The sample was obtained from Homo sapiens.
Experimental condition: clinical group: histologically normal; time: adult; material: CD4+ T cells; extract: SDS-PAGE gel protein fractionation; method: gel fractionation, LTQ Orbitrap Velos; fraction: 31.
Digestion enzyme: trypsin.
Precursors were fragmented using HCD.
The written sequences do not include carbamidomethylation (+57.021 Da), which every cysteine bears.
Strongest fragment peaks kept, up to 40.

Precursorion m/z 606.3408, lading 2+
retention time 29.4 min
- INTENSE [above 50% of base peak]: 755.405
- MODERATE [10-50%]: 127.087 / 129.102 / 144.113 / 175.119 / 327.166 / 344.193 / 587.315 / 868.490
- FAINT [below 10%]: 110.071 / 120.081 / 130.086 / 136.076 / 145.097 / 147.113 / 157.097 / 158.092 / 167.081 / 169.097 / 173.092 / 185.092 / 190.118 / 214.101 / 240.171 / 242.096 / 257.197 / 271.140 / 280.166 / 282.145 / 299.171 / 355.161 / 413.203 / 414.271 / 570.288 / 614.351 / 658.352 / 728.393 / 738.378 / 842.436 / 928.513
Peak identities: 755.405 y7, 344.193 b3, 175.119 y1, 868.490 y8, 587.315 y5, 327.166 b3-NH3, 185.092 PS internal, 570.288 y5-NH3, 658.352 y6, 157.097 PS-CO internal, 167.081 PS-H2O internal, 413.203 PSID internal, 169.097 PA internal, 158.092 y1-NH3, 738.378 y7-NH3
Rank 1: [+43.0058]-TAKLPAPSIDR
Match probability: 0.98
Also possible: -
Formula: C52H90N16O17
Monoisotopic mass: 1210.6670 Da
Error: +0.1 ppm
Share of listed intensity explained: 54%
Source protein: Lymphocyte cytosolic protein 2 (LCP2, Q13094)
Residues: 227-237
Species: Homo sapiens
Neutral mass: 1210.667 Da